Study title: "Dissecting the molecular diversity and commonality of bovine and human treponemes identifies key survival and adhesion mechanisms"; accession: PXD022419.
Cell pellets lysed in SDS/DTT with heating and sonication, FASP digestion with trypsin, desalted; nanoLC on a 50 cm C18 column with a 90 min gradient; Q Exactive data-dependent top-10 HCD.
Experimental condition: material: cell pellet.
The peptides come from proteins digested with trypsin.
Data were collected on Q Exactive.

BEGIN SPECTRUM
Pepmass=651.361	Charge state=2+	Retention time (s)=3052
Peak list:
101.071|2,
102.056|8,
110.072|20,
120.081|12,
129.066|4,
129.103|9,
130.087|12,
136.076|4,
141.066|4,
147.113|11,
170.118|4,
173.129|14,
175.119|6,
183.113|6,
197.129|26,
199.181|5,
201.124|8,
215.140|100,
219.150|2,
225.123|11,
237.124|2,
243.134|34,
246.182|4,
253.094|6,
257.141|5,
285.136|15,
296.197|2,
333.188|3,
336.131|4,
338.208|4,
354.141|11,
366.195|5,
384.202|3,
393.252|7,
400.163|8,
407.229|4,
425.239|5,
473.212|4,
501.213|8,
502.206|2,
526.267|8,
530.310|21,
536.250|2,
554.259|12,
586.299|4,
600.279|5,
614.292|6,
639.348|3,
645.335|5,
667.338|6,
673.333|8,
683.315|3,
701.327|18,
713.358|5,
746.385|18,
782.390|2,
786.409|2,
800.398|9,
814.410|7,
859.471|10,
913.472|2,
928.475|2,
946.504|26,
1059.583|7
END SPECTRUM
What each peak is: 147.113 = y1 +K, 246.182 = y2 +V, 393.252 = y3 +F, 530.310 = y4 +H, 645.335 = y5 +D, 746.385 = y6 +T, 859.471 = y7 +L, 946.504 = y8 +S, 1059.583 = y9 +L, 243.134 = b2 +EL, 129.103 = y1-H2O, 130.087 = y1-NH3, 225.123 = b2-H2O, 338.208 = b3-H2O, 425.239 = b4-H2O, 102.056 = a1, 215.140 = a2, 173.129 = internal-LS-CO, 183.113 = internal-LS-H2O, 201.124 = internal-LS, 253.094 = internal-DH, 257.141 = internal-HF-CO, 285.136 = internal-HF, 336.131 = internal-TDH-H2O, 354.141 = internal-TDH, 384.202 = internal-HFV, 400.163 = internal-DHF, 501.213 = internal-TDHF, 110.072 = Imm-H, 120.081 = Imm-F
Candidates, best first:
* ELLSLTDHFVK: 0.99
Theoretical neutral mass: 1300.7027 Da | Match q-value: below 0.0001 | Protein: Pyruvate:ferredoxin (Flavodoxin) oxidoreductase (HMPREF9195_00206, A0AA87NRN2) | Protein positions: 959-969 | Observed mass: 1300.707 Da | Order not fixed by the main ion series: E1-L2